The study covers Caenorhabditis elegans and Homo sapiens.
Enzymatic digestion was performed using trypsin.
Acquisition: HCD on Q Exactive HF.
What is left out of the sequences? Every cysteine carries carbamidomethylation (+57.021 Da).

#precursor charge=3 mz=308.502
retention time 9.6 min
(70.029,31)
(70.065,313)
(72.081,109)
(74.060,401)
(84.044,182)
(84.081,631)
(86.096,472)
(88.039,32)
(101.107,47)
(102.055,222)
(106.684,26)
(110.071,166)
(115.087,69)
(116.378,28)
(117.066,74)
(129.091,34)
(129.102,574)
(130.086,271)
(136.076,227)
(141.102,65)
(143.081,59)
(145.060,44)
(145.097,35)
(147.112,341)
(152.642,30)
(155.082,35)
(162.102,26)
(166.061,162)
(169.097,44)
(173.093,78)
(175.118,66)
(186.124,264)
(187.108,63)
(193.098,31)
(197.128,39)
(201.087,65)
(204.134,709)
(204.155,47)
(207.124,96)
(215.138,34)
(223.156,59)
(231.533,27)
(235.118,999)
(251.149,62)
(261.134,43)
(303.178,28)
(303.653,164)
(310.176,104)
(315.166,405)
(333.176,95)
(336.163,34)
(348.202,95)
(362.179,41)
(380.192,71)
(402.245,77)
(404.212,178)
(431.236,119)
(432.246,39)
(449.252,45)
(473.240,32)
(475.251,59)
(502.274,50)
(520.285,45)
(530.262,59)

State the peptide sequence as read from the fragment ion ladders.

For precursor m/z 308.502 and charge 3+: neutral mass 922.484 Da.

y fragments, read from the C-terminus, starting with one water and one proton (19.018):
y1 147.112: +128.094 = K
y2 204.134: +57.022 = G
y3 333.176: +129.042 = E
y4 404.212: +71.036 = A
y5 475.251: +71.039 = A
From the final y ion to the full peptide (MH+): 448.24 = a stretch of undetermined residues

From the N-terminus, the b series, with one proton (1.007) as its origin:
b2 235.118: +234.111 = maybe A + Y, or F + S, or H + P; order not shown
b3 348.202: +113.084 = L/I
b4 449.252: +101.050 = T
b5 520.285: +71.033 = A

From these steps alone: <gap 234.111>LTAAEGK. Leu and Ile weigh the same, so both are written L.

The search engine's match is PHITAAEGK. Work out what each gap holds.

The gap of 234.111 is PH, calculated 234.112.
Peptide mass: 922.487 Da (calculated).

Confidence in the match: high
Fragment matches: {"y1": 147.112, "y1++": 74.060, "y2": 204.134, "y3": 333.176, "y4": 404.212, "y5": 475.251, "b2": 235.118, "b3": 348.202, "b4": 449.252, "b5": 520.285, "y1-H2O": 129.102, "y1-NH3": 130.086, "y2-H2O": 186.124, "y2-NH3": 187.108, "y3-H2O": 315.166, "b4-H2O": 431.236, "b5-H2O": 502.274, "b8-H2O++": 380.192, "a2": 207.124, "int AA-CO": 115.087, "int AA": 143.081, "int TA-CO": 145.097, "int TA-H2O": 155.082, "int TA": 173.093, "int IT-H2O": 197.128, "int AE": 201.087, "int IT": 215.138, "int HI-CO": 223.156, "int HI": 251.149, "immonium P": 70.065, "immonium E-H2O": 84.044, "immonium K-NH3": 84.081, "immonium L/I": 86.096, "immonium K": 101.107, "immonium E": 102.055, "immonium H": 110.071}